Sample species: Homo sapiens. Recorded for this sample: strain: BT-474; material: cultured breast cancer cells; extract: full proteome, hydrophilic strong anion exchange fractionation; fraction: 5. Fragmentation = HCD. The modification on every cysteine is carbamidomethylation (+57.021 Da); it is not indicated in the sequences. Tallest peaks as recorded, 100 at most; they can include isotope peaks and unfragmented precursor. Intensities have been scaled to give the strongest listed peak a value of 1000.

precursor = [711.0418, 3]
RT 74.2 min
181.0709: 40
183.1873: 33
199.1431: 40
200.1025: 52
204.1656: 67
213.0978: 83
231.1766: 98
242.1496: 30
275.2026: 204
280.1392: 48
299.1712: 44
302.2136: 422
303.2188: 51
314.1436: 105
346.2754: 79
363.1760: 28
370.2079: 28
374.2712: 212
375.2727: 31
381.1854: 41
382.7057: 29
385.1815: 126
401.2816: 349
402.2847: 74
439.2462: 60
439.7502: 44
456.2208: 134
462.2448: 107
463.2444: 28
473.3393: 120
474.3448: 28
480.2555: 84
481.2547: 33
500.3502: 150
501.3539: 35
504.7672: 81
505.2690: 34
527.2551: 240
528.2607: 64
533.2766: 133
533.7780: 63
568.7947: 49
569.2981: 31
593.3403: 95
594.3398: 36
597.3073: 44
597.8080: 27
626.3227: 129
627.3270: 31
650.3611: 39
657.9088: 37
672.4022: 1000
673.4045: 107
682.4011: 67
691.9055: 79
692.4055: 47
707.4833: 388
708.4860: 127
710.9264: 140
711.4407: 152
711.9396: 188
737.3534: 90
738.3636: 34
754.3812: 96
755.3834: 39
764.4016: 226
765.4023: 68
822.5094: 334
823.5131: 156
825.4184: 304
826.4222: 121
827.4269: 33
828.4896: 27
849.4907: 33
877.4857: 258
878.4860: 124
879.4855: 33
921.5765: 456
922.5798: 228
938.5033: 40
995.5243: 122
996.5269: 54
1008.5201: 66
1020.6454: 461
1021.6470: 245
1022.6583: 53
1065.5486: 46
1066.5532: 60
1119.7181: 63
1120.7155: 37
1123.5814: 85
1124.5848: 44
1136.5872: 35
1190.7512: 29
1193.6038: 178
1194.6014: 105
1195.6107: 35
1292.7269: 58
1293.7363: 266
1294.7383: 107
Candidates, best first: {"(carb)-HVTVIGGGLMGAGIAQVAAATGH": "99%"}
Modifications: carbamylation on the N-terminus | Calculated mass: 2130.1004 Da | Precursor error: +1.5 ppm | Bond coverage: 20 of 22 | Protein: Hydroxyacyl-coenzyme A dehydrogenase, mitochondrial (HADH, Q16836) | Location: 29-51 | Taxon: Homo sapiens | Precursor neutral mass: 2130.104 Da
Matched peaks: 825.4184 [y9]; 877.4857 [b9]; 527.2551 [y6]; 764.4016 [b8]; 1193.6038 [b13]; 456.2208 [y5]; 533.2766 [b11++]; 626.3227 [y7]; 385.1815 [y4]; 878.4860 [b9 iso1]; 995.5243 [y11]; 826.4222 [y9 iso1]; 462.2448 [b4-H2O]; 314.1436 [y3]; 1194.6014 [b13 iso1]; 754.3812 [y8]; 593.3403 [b5]; 737.3534 [y8-NH3]; 1123.5814 [y13]; 480.2555 [b4]; 213.0978 [y2]; 504.7672 [b10++]; 765.4023 [b8 iso1]; 1008.5201 [b10]; 528.2607 [y6 iso1]; 533.7780 [b11++ iso1]; 1066.5532 [y12]; 439.2462 [b9++]; 996.5269 [y11 iso1]; 568.7947 [b12++]; 280.1392 [b2]; 1065.5486 [b11]; 597.3073 [b13++]; 1124.5848 [y13 iso1]; 439.7502 [b9++ iso1]; 299.1712 [int AQV]; 381.1854 [b3]; 181.0709 [b1]; 938.5033 [y10]; 650.3611 [b6]; 755.3834 [y8 iso1]; 594.3398 [b5 iso1]; 1195.6107 [b13 iso2]; 1136.5872 [b12]; 738.3636 [y8-NH3 iso1]; 505.2690 [b10++ iso1]; 879.4855 [b9 iso2]; 481.2547 [b4 iso1]; 849.4907 [a9]; 827.4269 [y9 iso2]; 627.3270 [y7 iso1]; 569.2981 [b12++ iso1]; 242.1496 [int AGI]; 382.7057 [b8++]; 463.2444 [b4-H2O iso1]; 363.1760 [b3-H2O]; 370.2079 [int GIAQ]; 597.8080 [b13++ iso1]